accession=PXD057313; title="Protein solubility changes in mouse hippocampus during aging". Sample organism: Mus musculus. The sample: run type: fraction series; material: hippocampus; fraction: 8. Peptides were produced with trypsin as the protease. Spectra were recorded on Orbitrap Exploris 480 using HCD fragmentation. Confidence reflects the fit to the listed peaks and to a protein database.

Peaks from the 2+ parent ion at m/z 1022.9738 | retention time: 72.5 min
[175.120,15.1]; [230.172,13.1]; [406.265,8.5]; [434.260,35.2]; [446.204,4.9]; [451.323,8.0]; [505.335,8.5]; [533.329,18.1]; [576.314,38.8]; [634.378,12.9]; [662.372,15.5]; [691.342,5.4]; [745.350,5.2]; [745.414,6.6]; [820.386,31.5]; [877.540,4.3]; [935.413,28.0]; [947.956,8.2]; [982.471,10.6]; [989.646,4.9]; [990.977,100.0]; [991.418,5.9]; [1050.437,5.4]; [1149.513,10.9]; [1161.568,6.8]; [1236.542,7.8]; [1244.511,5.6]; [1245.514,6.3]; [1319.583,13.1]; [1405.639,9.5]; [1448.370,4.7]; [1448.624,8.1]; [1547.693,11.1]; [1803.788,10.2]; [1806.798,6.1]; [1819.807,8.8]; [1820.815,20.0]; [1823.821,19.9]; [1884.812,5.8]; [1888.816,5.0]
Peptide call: [TMTpro]-EVEM[Oxidation]SVDDEDINSSR (high, 99%)
Modifications: a TMTpro tag on the N-terminus and oxidation on M4
Elemental formula: C75[13C]7H134N20[15N]2O36S
Monoisotopic mass: 2043.9227 Da
Mass error: +5.0 ppm
Bond coverage: 11 of 14
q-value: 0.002
Protein match: Anillin (Anln, Q8K298)
Species: Mus musculus
Residues the ladder does not order: I11-S14
Ions assigned:
175.12 → y1
406.27 → a1
434.26 → b1
446.20 → y4-NH3
505.34 → a2
533.33 → b2
576.31 → y5
634.38 → a3
662.37 → b3
691.34 → y6
745.41 → b4-CH4SO
820.39 → y7
935.41 → y8
990.98 → prec-CH4SO 2+
1050.44 → y9
1149.51 → y10
1161.57 → b8-CH4SO
1236.54 → y11
1319.58 → y12-CH4SO
1405.64 → b10-CH4SO
1448.62 → y13-CH4SO
1547.69 → y14-CH4SO